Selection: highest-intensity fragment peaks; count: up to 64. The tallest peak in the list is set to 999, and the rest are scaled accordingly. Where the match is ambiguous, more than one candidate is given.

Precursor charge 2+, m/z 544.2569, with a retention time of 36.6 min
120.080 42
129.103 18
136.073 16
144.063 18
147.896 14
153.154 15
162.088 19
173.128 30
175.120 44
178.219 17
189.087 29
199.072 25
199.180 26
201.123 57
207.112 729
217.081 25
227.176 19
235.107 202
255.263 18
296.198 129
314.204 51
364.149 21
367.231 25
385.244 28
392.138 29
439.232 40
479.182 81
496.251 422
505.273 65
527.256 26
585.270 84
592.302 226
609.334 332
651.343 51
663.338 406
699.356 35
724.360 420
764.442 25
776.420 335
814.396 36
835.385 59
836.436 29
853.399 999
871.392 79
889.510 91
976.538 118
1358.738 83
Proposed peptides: {"SFEDIGTYR": 0.99}
Formula: C48H70N12O17; Monoisotopic mass: 1086.4982 Da; Precursor mass error: +1.0 ppm; Matched intensity: 64%; Cleavages seen: 6 of 8; Observed mass: 1086.499 Da
Peak assignments:
ion	m/z
y7	853.399
a2	207.112
y4	496.251
y6	724.360
y5	609.334
y5-NH3	592.302
b2	235.107
b4	479.182
y7-H2O	835.385
y1	175.120
imm F	120.080
y3	439.232
b3	364.149
imm Y	136.073

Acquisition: Species of origin: Drosophila melanogaster. Conditions of this sample: strain: S2 cells; material: nuclear extract; extract: immunoprecipitation eluate. Proteolytic enzyme: trypsin. MS/MS acquired on Orbitrap Fusion Lumos.